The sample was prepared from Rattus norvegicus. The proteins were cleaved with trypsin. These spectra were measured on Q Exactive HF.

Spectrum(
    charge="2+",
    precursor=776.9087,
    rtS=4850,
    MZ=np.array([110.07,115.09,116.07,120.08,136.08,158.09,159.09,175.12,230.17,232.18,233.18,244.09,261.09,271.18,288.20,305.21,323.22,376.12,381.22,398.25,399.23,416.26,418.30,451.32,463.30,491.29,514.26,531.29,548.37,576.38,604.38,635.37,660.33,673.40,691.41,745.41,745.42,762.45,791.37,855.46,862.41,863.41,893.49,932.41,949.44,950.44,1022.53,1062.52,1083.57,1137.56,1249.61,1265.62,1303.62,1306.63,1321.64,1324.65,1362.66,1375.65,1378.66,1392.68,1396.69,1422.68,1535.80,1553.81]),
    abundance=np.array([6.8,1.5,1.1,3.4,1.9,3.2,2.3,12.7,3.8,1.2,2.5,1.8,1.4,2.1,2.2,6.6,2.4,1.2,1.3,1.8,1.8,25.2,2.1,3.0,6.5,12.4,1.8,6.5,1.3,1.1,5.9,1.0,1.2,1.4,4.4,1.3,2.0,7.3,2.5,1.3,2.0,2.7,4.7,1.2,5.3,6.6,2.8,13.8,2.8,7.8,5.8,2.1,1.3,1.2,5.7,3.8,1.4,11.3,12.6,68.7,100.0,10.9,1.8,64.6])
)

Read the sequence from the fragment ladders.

Precursor record: m/z 776.9087 | charge 2+ | neutral mass 1551.803 Da.

y series, read from the C-terminus, starting from water plus a proton (19.018):
y1 175.12: +156.10 = R
y2 288.20: +113.08 = L/I
y3 416.26: +128.06 = Q
y4 531.29: +115.03 = D
y5 660.33: +129.04 = E
y6 791.37: +131.04 = M
y7 862.41: +71.04 = A
y8 949.44: +87.03 = S
y9 1062.52: +113.08 = L/I
From the last y ion up to MH+: 490.29 = W with the terminal +304.21

Reading from the N-terminal end, the b series starts at a proton (1.007):
b1 491.29: +490.28 = W with the terminal +304.21
b2 604.38: +113.09 = L/I
b3 691.41: +87.03 = S
b4 762.45: +71.04 = A
b5 893.49: +131.04 = M
b6 1022.53: +129.04 = E
b7 1137.56: +115.03 = D
b8 1265.62: +128.06 = Q
Step from the last b ion to MH+ less water: 269.18 = a mass that would fit L/I + R

The matched peptide is [+304.2071]-WISAMEDQLR, calculated mass 1551.804 Da. Caveat: nothing in these steps tells L from I.

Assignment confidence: confident, 99%
Peaks accounted for:
158.09	y1-NH3
159.09	immonium W
175.12	y1
271.18	y2-NH3
288.20	y2
305.21	intact tag
376.12	internal MED
398.25	y3-H2O
399.23	y3-NH3
416.26	y3
463.30	a1
491.29	b1
514.26	y4-NH3
531.29	y4
576.38	a2
604.38	b2
660.33	y5
673.40	b3-H2O
691.41	b3
762.45	b4
791.37	y6
862.41	y7
893.49	b5
932.41	y8-NH3
949.44	y8
1022.53	b6
1062.52	y9
1137.56	b7
1265.62	b8